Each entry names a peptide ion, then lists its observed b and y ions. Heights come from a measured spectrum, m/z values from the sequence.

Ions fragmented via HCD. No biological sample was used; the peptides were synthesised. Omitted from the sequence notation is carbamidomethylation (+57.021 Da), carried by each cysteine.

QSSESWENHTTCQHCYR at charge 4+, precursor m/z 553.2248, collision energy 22
216.098 62 b(2)
421.510 18 y(9)+++
459.524 45 y(10)+++
498.213 35 y(3)
502.538 163 y(11)+++
512.708 19 y(7)++
563.232 44 y(8)++
564.565 410 y(12)+++
593.576 999 y(13)+++
631.761 23 y(9)++
635.272 17 y(4)
636.590 189 y(14)+++
665.600 354 y(15)+++
688.783 32 y(10)++
694.611 105 y(16)+++
753.304 27 y(11)++
846.344 17 y(12)++
889.860 26 y(13)++

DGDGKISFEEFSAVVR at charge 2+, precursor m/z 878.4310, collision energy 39
173.056 192 b(2)
175.119 484 y(1)
274.187 83 y(2)
288.083 181 b(3)
345.104 111 b(4)
373.256 58 y(3)
444.293 80 y(4)
473.199 91 b(5)
531.325 112 y(5)
586.283 194 b(6)
673.315 33 b(7)
678.393 283 y(6)
807.436 274 y(7)
936.479 232 y(8)
1083.547 323 y(9)
1170.579 999 y(10)
1283.663 469 y(11)

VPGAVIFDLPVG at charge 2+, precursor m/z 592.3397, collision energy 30
175.108 46 y(2)
197.128 331 b(2)
272.160 892 y(3)
325.187 171 b(4)
424.255 123 b(5)
537.340 133 b(6)
799.435 670 b(8)
912.519 999 b(9)

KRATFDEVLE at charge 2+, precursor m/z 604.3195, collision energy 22
148.060 92 y(1)
261.145 320 y(2)
285.203 10 b(2)
356.240 6 b(3)
360.213 19 y(3)
424.717 43 b(7)++
457.288 10 b(4)
474.251 431 b(8)++
489.255 38 y(4)
530.793 999 b(9)++
719.383 69 b(6)
848.426 88 b(7)
947.495 427 b(8)
1060.579 81 b(9)
1079.537 11 y(9)

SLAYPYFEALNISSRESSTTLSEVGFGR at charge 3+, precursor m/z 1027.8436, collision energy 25
175.119 101 y(1)
201.123 424 b(2)
232.140 53 y(2)
272.160 999 b(3)
435.224 123 b(4)
436.230 78 y(4)
535.299 77 y(5)
664.341 47 y(6)
751.373 77 y(7)
806.900 62 y(15)++
842.408 77 b(7)
850.416 80 y(16)++
864.457 81 y(8)
906.958 40 y(17)++
963.979 67 y(18)++
964.973 89 b(17)++
965.505 147 y(9)
971.451 43 b(8)
1020.521 240 y(19)++
1042.488 41 b(9)
1056.040 118 y(20)++
1120.561 151 y(21)++
1155.572 51 b(10)
1194.095 130 y(22)++
1240.617 41 y(12)
1275.627 123 y(23)++
1324.154 656 y(24)++
1405.685 48 y(25)++

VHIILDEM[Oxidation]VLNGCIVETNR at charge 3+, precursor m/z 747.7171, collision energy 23
175.119 43 y(1)
237.135 115 b(2)
289.162 105 y(2)
309.664 20 y(5)++
350.219 83 b(3)
366.206 28 y(6)++
390.210 261 y(3)
446.221 38 y(7)++
463.303 118 b(4)
484.250 614 b(8)++
519.252 668 y(4)
531.753 178 y(9)++
533.784 497 b(9)++
576.387 106 b(5)
588.296 134 y(10)++
590.326 182 b(10)++
618.321 999 y(5)
647.347 180 b(11)++
675.858 253 b(12)++
691.414 106 b(6)
731.405 339 y(6)
755.873 182 b(13)++
812.415 165 b(14)++
820.456 141 b(7)
861.950 44 b(15)++
891.435 260 y(7)
926.471 47 b(16)++
948.457 604 y(8)
967.492 470 b(8)
1062.500 840 y(9)
1066.560 565 b(9)
1175.584 189 y(10)
1179.644 199 b(10)
1350.709 38 b(12)

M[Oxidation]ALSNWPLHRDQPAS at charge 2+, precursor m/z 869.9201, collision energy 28
219.080 229 b(2)
274.140 182 y(3)
332.164 238 b(3)
419.196 35 b(4)
510.765 26 y(9)++
533.239 45 b(5)
603.804 43 y(10)++
660.826 28 y(11)++
669.325 34 b(11)++
673.326 167 y(6)
704.342 118 y(12)++
719.318 137 b(6)
733.354 185 b(12)++
760.884 87 y(13)++
781.880 29 b(13)++
796.402 38 y(14)++
810.385 188 y(7)
817.399 90 b(14)++
923.469 63 y(8)
1020.522 999 y(9)
1206.601 162 y(10)
1320.644 127 y(11)
1337.642 39 b(11)
1407.676 167 y(12)
1465.700 53 b(12)

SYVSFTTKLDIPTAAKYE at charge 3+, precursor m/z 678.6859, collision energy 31
148.060 52 y(1)
251.103 999 b(2)
311.124 174 y(2)
350.171 166 b(3)
390.200 844 y(7)++
437.203 72 b(4)
439.219 314 y(3)
446.742 25 y(8)++
510.256 185 y(4)
571.790 18 b(10)++
581.293 238 y(5)
584.271 18 b(5)
624.845 29 y(11)++
675.369 34 y(12)++
682.341 251 y(6)
685.319 26 b(6)
725.893 53 y(13)++
779.393 612 y(7)
786.367 11 b(7)
799.427 54 y(14)++
842.943 125 y(15)++
892.477 296 y(8)
914.462 27 b(8)
1007.504 60 y(9)
1027.546 45 b(9)
1120.589 49 y(10)
1142.573 447 b(10)
1248.683 20 y(11)
1255.657 96 b(11)

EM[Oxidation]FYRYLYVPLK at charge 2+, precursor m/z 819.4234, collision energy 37
147.113 688 y(1)
260.197 458 y(2)
277.085 55 b(2)
357.250 999 y(3)
424.154 10 b(3)
453.694 77 b(6)++
456.318 77 y(4)
510.236 30 b(7)++
591.768 29 b(8)++
743.318 49 b(5)
895.529 9 y(7)
906.381 109 b(6)
1019.466 238 b(7)
1051.630 11 y(8)
1182.529 291 b(8)
1281.597 181 b(9)
1361.762 10 y(10)

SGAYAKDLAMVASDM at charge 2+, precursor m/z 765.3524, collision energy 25
145.061 33 b(2)
150.058 299 y(1)
216.098 78 b(3)
265.085 591 y(2)
352.117 360 y(3)
379.161 44 b(4)
423.154 519 y(4)
439.224 62 b(9)++
450.198 91 b(5)
504.745 375 b(10)++
522.223 226 y(5)
554.279 603 b(11)++
578.293 57 b(6)
589.797 256 b(12)++
633.313 89 b(13)++
653.263 98 y(6)
690.827 34 b(14)++
693.320 56 b(7)
693.326 56 y(13)++
724.300 36 y(7)
806.404 160 b(8)
877.441 460 b(9)
952.411 12 y(9)
1008.482 999 b(10)
1080.506 84 y(10)
1107.550 639 b(11)
1151.543 54 y(11)
1178.587 333 b(12)
1265.620 86 b(13)
1314.607 20 y(12)
1380.646 37 b(14)

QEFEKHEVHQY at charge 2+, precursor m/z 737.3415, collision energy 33
258.108 514 b(2)
310.140 402 y(2)
447.199 999 y(3)
546.267 213 y(4)
582.775 443 b(9)++
608.791 251 y(9)++
675.310 324 y(5)
812.369 553 y(6)
940.464 210 y(7)
1069.506 184 y(8)
1216.575 175 y(9)

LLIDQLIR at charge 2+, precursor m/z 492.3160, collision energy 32
175.119 95 y(1)
227.175 344 b(2)
265.176 3 y(4)++
288.203 41 y(2)
322.690 2 y(5)++
340.259 8 b(3)
379.232 15 y(6)++
401.287 55 y(3)
435.774 4 y(7)++
455.286 5 b(4)
529.346 290 y(4)
583.345 14 b(5)
644.373 586 y(5)
696.429 3 b(6)
757.457 999 y(6)
870.541 142 y(7)

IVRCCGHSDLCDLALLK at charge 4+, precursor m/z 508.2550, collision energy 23
147.113 78 y(1)
187.144 7 y(3)++
213.160 12 b(2)
222.663 12 y(4)++
260.197 101 y(2)
279.205 42 y(5)++
336.718 11 y(6)++
362.492 39 b(9)+++
373.281 178 y(3)
400.187 22 b(10)+++
416.733 46 y(7)++
442.205 10 b(7)++
444.318 603 y(4)
453.530 19 b(11)+++
485.721 11 b(8)++
491.873 89 b(12)+++
529.567 4 b(13)+++
543.234 273 b(9)++
553.246 8 b(14)+++
557.402 162 y(5)
599.776 511 b(10)++
606.620 31 y(15)+++
639.643 44 y(16)+++
672.429 304 y(6)
679.792 123 b(11)++
737.305 999 b(12)++
793.847 108 b(13)++
829.366 67 b(14)++
832.460 33 y(7)
883.403 9 b(7)
885.908 21 b(15)++